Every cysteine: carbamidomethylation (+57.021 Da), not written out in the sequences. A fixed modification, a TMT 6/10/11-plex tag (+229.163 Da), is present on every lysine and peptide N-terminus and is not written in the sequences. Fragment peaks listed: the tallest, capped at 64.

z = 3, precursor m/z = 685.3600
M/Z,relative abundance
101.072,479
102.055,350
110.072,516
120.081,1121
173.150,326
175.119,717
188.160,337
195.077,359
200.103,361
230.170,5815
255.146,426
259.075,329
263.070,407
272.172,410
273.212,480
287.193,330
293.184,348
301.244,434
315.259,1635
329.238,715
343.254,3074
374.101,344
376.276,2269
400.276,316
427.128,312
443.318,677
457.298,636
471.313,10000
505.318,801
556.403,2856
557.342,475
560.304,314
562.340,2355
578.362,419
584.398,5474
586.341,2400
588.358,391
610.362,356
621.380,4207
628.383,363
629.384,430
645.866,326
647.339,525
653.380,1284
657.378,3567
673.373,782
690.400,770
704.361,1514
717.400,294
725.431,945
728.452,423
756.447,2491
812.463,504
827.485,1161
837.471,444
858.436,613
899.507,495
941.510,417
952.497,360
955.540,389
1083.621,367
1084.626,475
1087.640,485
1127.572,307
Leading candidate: VQEAVAQM(ox)DFQGEK (prob. 99%)
Modified residues: oxidation on M8; Elemental formula: C83[13C]8H146N20[15N]2O29S; Explained intensity: 38%; Backbone bonds with an ion: 13 of 13; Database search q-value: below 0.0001; Protein match: Dystrophin (Dmd, P11531); Observed mass: 2053.058 Da
Peak annotations:
* 101.07 = imm. Q
* 102.06 = imm. E
* 120.08 = imm. F
* 230.17 = tag ion
* 301.24 = a(1)
* 329.24 = b(1)
* 376.28 = y(1)
* 457.30 = b(2)
* 505.32 = y(2)
* 562.34 = y(3)
* 586.34 = b(3)
* 629.38 = a(4)
* 657.38 = b(4)
* 673.37 = y(4)-17
* 690.40 = y(4)
* 728.45 = a(5)
* 756.45 = b(5)
* 827.49 = b(6)
* 837.47 = y(5)
* 952.50 = y(6)
* 955.54 = b(7)
Further peaks fit a co-eluting peptide: GLCSGPGAGEESPAATLPR (3+, m/z 686.02): y(1) 175.12, y(2) 272.17, b(2) 400.28, y(5) 557.34, b(3) 560.30, y(6) 628.38, b(4) 647.34, b(5) 704.36, y(7) 725.43, y(8) 812.46, b(7) 858.44, y(9) 941.51, y(11) 1127.57

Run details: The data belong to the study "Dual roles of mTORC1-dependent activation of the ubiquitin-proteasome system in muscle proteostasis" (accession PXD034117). Sample species: Mus musculus. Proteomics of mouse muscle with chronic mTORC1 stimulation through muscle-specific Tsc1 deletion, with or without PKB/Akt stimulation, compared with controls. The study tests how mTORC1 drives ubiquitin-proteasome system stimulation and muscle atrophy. The sample: material: skeletal muscle. Proteins were subjected to digestion with trypsin. Instrument = Q Exactive HF.